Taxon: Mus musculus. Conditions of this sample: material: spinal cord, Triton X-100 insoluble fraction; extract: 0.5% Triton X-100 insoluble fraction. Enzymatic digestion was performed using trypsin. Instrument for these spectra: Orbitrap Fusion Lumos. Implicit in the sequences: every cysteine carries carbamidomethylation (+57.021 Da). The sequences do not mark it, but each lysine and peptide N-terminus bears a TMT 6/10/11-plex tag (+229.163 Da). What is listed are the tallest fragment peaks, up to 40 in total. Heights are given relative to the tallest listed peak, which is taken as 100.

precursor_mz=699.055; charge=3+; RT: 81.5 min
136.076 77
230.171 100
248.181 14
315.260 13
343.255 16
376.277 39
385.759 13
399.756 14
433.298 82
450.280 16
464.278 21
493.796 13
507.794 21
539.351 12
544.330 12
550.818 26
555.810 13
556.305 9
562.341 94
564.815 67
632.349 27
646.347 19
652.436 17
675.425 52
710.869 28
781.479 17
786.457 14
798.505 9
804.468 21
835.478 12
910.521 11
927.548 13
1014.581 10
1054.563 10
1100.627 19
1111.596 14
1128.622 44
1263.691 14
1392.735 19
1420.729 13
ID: VRALEESNYELEGK - 99%
Modified residues: only the fixed ones; Molecular formula: C86[13C]8H153N21[15N]2O30; Calculated mass: 2094.1363 Da; Explained intensity: 84%; Measured neutral mass: 2094.143 Da
Peak labels:
376.28	y1+ +K
433.30	y2+ +G
562.34	y3+ +E
675.43	y4+ +L
804.47	y5+ +E
798.51	b5+
399.76	b5++
927.55	b6+ +E
464.28	b6++
1014.58	b7+ +S
507.79	b7++
1128.62	b8+ +N
564.82	b8++
646.35	b9++ +Y
1420.73	b10+ +E
710.87	b10++
544.33	y3-H2O+
786.46	y5-H2O+
539.35	b3-NH3+
652.44	b4-NH3+
781.48	b5-NH3+
910.52	b6-NH3+
1111.60	b8-NH3+
555.81	b8-H2O++
556.31	b8-NH3++
1100.63	a8+
1392.74	a10+
136.08	imm Y
230.17	cleaved tag